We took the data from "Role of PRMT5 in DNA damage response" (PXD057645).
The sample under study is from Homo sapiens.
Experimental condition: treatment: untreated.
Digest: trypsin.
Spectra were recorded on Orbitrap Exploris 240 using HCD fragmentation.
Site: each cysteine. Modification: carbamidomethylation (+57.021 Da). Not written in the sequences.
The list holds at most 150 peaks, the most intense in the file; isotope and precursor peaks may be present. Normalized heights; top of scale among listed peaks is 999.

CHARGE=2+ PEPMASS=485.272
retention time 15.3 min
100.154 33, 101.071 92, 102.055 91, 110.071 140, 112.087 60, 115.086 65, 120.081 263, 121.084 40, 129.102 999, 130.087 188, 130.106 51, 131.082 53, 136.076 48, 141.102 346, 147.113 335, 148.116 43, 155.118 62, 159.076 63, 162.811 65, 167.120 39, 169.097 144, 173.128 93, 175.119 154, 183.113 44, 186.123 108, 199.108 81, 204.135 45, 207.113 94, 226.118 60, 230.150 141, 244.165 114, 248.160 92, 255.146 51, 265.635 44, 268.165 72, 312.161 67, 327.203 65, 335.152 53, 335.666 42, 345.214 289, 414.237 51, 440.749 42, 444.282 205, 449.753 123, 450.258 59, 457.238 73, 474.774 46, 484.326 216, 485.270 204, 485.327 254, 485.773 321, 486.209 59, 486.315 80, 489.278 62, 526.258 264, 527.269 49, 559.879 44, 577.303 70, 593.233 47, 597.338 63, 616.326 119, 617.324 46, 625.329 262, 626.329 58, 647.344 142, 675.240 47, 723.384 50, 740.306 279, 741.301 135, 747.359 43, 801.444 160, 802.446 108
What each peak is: 147.11 = y1 +K, 248.16 = y2 +T, 345.21 = y3 +P, 444.28 = y4 +V, 616.33 = y6 +GD, 801.44 = y8 +GK, 169.10 = b2 +[+26.0157]-AA, 226.12 = b3 +G, 526.26 = b6 +KGD, 625.33 = b7 +V, 129.10 = y1-H2O, 130.09 = y1-NH3, 230.15 = y2-H2O, 327.20 = y3-H2O, 141.10 = a2, 597.34 = a7, 485.27 = precursor^2, 130.11 = y1-H2O+i, 148.12 = y1+i, 617.32 = y6+i, 626.33 = b7+i, 802.45 = y8+i
ID: [+26.0157]-AAGKGDVPTK
Probability correct: 0.75
Other candidates: something unlisted 0.25